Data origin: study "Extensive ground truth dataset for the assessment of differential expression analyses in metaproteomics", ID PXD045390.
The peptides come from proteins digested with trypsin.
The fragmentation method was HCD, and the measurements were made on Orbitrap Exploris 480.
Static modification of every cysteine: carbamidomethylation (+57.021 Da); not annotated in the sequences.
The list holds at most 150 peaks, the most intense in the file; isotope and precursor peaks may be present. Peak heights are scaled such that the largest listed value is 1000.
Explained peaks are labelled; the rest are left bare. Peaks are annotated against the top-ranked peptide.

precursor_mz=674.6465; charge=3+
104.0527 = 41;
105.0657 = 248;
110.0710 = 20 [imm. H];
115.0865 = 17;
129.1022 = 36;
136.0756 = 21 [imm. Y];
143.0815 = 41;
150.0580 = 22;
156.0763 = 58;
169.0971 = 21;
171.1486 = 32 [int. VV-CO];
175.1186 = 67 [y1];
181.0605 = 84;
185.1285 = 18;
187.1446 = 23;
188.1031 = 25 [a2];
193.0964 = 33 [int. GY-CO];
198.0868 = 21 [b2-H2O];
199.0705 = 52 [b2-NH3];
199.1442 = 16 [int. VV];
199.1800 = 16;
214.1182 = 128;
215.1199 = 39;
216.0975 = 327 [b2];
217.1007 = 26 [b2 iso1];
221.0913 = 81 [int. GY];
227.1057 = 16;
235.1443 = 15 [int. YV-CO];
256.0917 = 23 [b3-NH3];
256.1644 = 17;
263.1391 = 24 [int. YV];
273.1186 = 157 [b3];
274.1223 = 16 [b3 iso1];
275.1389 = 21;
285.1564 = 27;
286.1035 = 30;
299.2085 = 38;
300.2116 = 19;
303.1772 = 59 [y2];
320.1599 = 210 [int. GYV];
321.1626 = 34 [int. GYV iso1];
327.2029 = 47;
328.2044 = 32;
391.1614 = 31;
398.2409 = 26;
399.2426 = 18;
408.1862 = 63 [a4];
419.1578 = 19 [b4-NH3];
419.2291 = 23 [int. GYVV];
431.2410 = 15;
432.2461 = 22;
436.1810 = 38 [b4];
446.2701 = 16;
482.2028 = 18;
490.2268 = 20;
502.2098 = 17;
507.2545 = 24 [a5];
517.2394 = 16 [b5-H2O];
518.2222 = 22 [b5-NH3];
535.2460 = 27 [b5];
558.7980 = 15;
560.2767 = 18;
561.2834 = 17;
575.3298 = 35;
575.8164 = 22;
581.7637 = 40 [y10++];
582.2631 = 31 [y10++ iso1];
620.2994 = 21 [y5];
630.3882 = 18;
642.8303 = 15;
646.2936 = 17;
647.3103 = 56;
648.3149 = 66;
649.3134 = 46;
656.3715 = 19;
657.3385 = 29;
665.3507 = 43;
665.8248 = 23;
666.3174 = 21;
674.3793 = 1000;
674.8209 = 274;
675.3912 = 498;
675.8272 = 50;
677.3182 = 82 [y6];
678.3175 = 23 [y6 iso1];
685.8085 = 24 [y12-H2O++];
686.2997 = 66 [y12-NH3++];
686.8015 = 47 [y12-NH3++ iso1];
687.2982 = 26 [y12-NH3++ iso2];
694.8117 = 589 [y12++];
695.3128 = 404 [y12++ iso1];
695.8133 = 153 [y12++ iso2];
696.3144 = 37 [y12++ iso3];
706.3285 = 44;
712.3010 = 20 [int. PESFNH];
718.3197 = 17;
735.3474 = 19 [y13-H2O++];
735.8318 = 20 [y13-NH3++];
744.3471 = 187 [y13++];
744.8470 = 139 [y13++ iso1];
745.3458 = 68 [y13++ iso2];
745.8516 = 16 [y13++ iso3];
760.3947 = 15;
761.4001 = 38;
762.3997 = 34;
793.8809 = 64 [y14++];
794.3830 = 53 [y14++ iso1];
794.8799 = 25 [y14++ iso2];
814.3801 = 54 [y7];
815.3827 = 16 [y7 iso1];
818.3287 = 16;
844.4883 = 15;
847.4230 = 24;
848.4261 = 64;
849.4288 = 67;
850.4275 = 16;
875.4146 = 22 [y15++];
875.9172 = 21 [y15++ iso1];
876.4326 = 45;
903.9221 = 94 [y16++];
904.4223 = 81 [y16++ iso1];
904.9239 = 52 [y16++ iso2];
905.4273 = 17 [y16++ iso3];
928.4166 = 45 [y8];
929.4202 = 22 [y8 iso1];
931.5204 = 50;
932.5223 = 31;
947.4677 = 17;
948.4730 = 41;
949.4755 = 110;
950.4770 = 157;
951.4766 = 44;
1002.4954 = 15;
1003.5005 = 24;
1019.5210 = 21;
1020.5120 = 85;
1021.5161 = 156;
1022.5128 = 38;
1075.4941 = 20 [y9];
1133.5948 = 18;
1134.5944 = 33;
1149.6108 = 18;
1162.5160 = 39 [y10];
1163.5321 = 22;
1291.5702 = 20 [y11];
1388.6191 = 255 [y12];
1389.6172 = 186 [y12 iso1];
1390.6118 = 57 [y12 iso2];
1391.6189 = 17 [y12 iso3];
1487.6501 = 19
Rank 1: SQGYVVPESFNHGTSEQR (confident)
Chemical formula: C86H128N26O31
Monoisotopic mass: 2020.9239 Da
Precursor mass error: -3.1 ppm
Intensity explained: 49%
Bonds covered: 14 of 17
Measured neutral mass: 2020.918 Da
Residues whose order the peaks leave open: S1-Q2, T14-E16